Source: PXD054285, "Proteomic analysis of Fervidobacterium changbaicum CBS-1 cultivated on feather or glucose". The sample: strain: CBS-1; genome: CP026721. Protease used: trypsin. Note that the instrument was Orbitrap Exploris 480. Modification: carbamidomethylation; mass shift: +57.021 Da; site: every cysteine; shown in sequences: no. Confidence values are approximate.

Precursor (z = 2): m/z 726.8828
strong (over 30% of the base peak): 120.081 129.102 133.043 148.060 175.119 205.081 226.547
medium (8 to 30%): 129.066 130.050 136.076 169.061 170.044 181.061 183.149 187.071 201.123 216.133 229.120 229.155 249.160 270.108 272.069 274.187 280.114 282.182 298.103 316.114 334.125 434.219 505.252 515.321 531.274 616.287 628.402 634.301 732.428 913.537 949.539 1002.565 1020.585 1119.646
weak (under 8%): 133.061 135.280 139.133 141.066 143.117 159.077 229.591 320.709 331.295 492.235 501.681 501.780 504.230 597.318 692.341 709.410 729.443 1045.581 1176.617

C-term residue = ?
Glutamate, written E.

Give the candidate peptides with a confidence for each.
{"SKISVIFSSAVEGE": "99%"}

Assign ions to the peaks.
imm F 120.081
y2 205.081
y1 148.060
y3-H2O 316.114
y1-H2O 130.050
b2 216.133
y3 334.125
y2-H2O 187.071
b10 1020.585
b6 628.402
b10-H2O 1002.565
b5 515.321
b9 949.539
b11 1119.646
b10-H2O(2+) 501.780
y5 504.230